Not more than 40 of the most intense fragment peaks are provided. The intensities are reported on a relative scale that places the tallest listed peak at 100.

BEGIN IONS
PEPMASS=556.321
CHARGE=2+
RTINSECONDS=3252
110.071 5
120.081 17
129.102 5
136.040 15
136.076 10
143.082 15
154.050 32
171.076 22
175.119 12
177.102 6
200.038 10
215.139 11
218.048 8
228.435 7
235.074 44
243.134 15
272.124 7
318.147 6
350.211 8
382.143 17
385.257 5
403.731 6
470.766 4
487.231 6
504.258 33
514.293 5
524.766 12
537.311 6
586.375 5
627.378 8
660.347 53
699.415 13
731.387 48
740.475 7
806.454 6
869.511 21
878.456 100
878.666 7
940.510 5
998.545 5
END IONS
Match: IEEIIEPLR
Estimated confidence: probable, 90%
Molecular formula: C50H86N12O16
Monoisotopic mass: 1110.6285 Da
Share of listed intensity explained: 14%
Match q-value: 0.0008
Precursor neutral mass: 1110.627 Da
Residues whose order the peaks leave open: P7-L8
Peak annotations: {"175.12": "y1", "215.14": "a2", "243.13": "b2", "385.26": "y3", "514.29": "y4", "627.38": "y5", "740.48": "y6", "869.51": "y7", "998.55": "y8"}

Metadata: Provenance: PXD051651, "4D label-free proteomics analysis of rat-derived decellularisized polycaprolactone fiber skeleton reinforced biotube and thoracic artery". Species sampled: Rattus norvegicus. Digest: trypsin. The peptide ions were fragmented by HCD; the mass spectrometer was Orbitrap Fusion.